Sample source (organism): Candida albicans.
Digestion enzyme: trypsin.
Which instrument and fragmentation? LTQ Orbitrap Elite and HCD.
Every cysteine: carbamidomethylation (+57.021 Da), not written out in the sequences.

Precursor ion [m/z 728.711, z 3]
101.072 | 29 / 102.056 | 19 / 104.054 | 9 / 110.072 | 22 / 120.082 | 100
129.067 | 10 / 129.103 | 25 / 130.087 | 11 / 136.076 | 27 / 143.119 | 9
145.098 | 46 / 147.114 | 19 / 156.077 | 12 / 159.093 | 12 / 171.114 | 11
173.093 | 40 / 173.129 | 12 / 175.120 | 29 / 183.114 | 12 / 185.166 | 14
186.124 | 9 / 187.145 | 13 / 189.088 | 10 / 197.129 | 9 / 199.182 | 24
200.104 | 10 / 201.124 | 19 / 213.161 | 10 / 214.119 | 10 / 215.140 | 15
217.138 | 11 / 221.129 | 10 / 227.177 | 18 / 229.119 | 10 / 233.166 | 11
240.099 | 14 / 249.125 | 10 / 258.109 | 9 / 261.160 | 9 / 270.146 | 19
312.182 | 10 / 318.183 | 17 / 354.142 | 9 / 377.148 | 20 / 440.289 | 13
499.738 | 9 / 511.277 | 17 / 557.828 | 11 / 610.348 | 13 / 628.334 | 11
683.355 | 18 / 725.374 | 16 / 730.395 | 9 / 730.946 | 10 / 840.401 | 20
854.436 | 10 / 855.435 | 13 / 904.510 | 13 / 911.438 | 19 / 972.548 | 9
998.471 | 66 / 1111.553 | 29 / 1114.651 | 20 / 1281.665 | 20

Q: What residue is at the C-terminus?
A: R = arginine.

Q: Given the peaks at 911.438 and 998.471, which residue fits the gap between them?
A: Gap: 87.033 | Match: serine (S) | Residue mass: 87.032

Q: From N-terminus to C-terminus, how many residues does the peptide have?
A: 20 amino acid residues.

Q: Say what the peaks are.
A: 101.072: immonium Q | 102.056: immonium E | 110.072: immonium H | 120.082: immonium F | 143.119: int. LG-28 | 145.098: a2 | 171.114: int. LG | 173.093: b2 | 173.129: int. IS-28 | 175.120: y1 | 183.114: int. IS-18 | 186.124: int. NV-28 | 199.182: int. LI-28 | 200.104: int. AQ | 201.124: int. IS | 214.119: int. NV | 227.177: int. LI | 233.166: int. FL-28 | 240.099: int. EQ-18 | 258.109: int. EQ | 261.160: int. FL | 312.182: y2 | 318.183: int. FLG | 499.738: y9^2 | 511.277: y4 | 610.348: y5 | 628.334: y17^3 | 725.374: y6 | 840.401: y7 | 911.438: y8 | 998.471: y9 | 1111.553: y10 | 1281.665: y12

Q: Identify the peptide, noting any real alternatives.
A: TAEQNVFLGLISADDVAQHR
Estimated confidence: confident